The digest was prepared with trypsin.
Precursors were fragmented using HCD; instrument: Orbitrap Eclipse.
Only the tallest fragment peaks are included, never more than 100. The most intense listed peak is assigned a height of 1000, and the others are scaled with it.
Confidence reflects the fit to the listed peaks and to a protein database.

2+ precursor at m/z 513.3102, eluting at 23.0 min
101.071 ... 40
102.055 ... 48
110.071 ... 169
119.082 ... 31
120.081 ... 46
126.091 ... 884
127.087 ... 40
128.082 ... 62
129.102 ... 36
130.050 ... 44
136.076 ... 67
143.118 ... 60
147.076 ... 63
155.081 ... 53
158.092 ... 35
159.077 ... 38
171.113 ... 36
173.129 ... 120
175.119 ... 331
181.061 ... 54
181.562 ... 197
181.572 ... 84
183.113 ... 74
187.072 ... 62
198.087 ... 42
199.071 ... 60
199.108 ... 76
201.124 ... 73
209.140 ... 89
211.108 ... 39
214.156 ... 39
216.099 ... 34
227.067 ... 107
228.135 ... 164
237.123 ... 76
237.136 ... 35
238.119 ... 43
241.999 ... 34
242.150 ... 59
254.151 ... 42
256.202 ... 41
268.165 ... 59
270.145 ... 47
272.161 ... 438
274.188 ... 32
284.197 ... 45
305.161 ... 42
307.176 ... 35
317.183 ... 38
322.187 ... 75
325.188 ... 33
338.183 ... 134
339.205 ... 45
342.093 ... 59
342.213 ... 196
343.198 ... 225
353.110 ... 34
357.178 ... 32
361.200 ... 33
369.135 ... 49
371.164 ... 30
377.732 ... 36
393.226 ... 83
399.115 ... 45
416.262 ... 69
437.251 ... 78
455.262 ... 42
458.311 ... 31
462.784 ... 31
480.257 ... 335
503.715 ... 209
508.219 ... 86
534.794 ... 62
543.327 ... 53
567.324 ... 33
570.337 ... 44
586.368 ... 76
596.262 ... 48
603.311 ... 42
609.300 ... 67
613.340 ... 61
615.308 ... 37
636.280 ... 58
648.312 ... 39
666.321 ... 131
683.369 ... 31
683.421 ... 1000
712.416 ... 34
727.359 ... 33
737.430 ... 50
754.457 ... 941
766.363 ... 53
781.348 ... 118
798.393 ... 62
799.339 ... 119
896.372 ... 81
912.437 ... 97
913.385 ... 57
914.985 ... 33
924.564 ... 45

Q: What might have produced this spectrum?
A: TK(+42.01)APK(+42.01)IQR
Confidence: high, 85%
Next best: TK(+42.01)APK(+42.01)LQR - very low, 5%
Leucine and isoleucine cannot be told apart here.

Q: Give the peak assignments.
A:
ion	m/z
y1+	175.119
y3+	416.262
y4+	586.368
y5+	683.421
y5++	342.213
y6+	754.457
y6++	377.732
y7+	924.564
y7++	462.784
b2+	272.161
b3+	343.198
y1-NH3+	158.092
y6-NH3+	737.430
b2-H2O+	254.151
b3-H2O+	325.188
internal K(+42.01)AP	339.205
Q immonium	101.071
K(ac)-NH3 immonium	126.091
K(ac) immonium	143.118

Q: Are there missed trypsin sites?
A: None were missed.

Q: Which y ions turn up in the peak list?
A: y1, y3, y4, y5, y6 and y7.

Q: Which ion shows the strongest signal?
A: Assignment for m/z 683.421: y5+, i.e. the last 5 residues (PKIQR), charge 1+.